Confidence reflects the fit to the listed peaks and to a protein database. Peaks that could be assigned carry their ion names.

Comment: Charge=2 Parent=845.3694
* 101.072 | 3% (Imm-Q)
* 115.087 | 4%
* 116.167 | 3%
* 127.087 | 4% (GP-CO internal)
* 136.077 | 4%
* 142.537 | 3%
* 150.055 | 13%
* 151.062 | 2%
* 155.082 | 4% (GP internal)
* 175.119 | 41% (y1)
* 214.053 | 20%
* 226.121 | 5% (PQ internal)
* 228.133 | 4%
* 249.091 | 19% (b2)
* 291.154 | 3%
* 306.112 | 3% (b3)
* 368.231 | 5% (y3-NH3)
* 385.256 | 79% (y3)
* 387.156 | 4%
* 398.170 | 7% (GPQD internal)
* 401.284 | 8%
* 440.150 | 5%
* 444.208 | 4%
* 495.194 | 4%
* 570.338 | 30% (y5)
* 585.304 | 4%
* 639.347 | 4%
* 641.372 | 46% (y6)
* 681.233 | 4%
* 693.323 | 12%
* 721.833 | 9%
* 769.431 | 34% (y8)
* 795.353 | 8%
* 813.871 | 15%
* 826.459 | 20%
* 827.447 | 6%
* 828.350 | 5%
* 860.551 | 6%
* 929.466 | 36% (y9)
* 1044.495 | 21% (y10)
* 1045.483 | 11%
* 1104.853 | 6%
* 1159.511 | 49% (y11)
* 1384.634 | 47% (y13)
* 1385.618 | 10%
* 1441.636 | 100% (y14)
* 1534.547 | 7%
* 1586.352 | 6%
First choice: TM[+15.9949]GPQDDC[+57.0215]GAAGQPLR
Assignment confidence: very strong, 99%
Matched intensity: 71%
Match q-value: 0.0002
Precursor neutral mass: 1688.724 Da
Order not shown by the fragments: T1-M2, P4-Q5, G9-A10, G12-Q13, P14-L15

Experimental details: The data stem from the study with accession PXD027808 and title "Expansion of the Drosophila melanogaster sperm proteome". Sample organism: Drosophila melanogaster. Sample conditions: strain: w1118; material: sperm from seminal vesicles; time: 7 days old; medium: cornmeal medium. The protease used was trypsin. Tandem mass spectra were obtained on Q Exactive.